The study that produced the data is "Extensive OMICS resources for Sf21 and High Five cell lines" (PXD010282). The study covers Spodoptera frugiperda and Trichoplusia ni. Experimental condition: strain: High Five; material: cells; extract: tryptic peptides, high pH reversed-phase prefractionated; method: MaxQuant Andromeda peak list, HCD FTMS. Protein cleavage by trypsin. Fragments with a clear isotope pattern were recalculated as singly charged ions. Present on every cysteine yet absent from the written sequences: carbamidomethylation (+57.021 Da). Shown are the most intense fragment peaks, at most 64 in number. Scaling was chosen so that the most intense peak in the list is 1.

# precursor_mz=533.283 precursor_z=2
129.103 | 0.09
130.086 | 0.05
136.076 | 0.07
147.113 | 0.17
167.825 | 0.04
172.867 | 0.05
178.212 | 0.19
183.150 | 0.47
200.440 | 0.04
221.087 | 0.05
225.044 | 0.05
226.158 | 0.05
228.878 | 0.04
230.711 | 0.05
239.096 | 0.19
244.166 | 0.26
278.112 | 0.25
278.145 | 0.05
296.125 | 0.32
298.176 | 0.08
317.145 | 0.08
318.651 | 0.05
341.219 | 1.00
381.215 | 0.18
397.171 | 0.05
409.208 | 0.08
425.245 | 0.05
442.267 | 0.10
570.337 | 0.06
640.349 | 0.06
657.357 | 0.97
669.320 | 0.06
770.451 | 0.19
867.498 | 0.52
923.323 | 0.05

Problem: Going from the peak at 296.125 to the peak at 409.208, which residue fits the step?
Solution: A gap of 113.083 fits leucine or isoleucine (L/I), residue mass 113.084.

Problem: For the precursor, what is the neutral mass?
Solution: With 1.00728 as the proton mass, (m/z − 1.00728) × 2 = 1064.551 Da.

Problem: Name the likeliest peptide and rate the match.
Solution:
1. (-17.03)-QSPISQTPPK: 99%

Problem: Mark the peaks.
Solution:
y1-H2O 129.103
y1-NH3 130.086
y1 147.113
y2-H2O 226.158
y2 244.166
b3-H2O 278.112
b3 296.125
internal SPI 298.176
internal SQT 317.145
y3 341.219
a4 381.215
b4 409.208
y4-NH3 425.245
y4 442.267
y6 657.357
y8 867.498